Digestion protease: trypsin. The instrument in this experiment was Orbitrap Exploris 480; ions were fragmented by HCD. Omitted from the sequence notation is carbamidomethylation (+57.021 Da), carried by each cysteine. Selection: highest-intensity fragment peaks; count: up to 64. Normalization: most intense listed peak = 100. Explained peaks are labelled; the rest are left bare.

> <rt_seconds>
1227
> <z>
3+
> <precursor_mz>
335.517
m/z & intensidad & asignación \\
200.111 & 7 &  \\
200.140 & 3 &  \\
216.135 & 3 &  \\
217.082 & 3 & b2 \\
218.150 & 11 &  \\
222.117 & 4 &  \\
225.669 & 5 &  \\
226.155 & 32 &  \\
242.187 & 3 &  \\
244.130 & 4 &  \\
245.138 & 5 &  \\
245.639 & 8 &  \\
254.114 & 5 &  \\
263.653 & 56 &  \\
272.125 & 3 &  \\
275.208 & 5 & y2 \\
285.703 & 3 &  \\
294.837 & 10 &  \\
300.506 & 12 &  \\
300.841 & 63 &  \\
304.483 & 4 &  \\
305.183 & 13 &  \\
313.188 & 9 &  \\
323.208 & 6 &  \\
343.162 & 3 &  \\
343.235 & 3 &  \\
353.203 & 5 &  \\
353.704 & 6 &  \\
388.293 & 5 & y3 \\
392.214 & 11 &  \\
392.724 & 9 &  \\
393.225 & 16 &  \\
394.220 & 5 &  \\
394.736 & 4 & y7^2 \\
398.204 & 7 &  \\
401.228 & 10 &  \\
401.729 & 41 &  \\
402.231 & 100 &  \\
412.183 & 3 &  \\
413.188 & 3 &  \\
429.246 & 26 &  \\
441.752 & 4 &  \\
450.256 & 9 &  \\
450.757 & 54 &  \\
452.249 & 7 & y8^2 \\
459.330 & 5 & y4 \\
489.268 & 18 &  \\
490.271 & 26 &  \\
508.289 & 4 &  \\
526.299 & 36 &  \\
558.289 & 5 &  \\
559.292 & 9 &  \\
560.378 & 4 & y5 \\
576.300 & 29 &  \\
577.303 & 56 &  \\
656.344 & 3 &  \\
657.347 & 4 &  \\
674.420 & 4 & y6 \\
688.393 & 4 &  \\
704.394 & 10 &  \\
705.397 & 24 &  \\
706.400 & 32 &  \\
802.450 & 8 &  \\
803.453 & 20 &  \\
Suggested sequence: TDNNTALKK
Confidence: 0.90
Mods: none
Chemical formula: C41H73N13O16
Explained intensity: 4%
Neutral mass: 1003.529 Da
Residues whose order the peaks leave open: none